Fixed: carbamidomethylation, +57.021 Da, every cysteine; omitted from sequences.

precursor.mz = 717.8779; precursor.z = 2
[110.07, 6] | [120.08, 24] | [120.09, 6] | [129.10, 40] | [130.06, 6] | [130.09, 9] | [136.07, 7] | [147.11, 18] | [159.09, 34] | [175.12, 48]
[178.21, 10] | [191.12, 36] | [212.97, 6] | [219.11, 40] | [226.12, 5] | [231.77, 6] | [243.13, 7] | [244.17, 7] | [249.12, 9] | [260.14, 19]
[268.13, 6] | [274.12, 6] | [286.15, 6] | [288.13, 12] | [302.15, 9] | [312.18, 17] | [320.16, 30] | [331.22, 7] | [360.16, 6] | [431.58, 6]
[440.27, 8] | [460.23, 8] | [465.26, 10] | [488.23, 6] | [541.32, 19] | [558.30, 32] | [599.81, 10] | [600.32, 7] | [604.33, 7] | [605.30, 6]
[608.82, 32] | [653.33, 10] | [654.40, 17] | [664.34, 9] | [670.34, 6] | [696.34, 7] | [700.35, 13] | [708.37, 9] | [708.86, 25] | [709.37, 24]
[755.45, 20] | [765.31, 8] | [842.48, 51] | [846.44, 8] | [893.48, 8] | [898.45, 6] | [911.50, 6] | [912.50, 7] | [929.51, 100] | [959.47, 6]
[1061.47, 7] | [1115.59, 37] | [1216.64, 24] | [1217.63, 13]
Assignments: 175.12 y1 +R | 312.18 y2 +H | 440.27 y3 +K | 541.32 y4 +T | 654.40 y5 +L | 755.45 y6 +T | 842.48 y7 +S | 929.51 y8 +S | 465.26 y8²⁺ | 1115.59 y9 +W | 558.30 y9²⁺ | 1216.64 y10 +T | 608.82 y10²⁺ | 219.11 b2 +AF | 320.16 b3 +T | 911.50 y8-H2O | 912.50 y8-NH3 | 599.81 y10-H2O²⁺ | 302.15 b3-H2O | 488.23 b4-H2O | 191.12 a2 | 709.37 prec-NH3²⁺ | 249.12 int. FT | 260.14 int. TW-CO | 288.13 int. TW | 110.07 Imm-H | 120.08 Imm-F | 159.09 Imm-W
Potential peptides:
- AFTWSSTLTKHR (99%)
Modifications: none
Calculated monoisotopic mass: 1433.7415 Da
Mass error: -0.2 ppm
Bonds covered: 10 of 11
Measured neutral mass: 1433.741 Da

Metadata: Sample details: run type: standard. The spectra were recorded with HCD fragmentation. Sample: chemically synthesised peptides.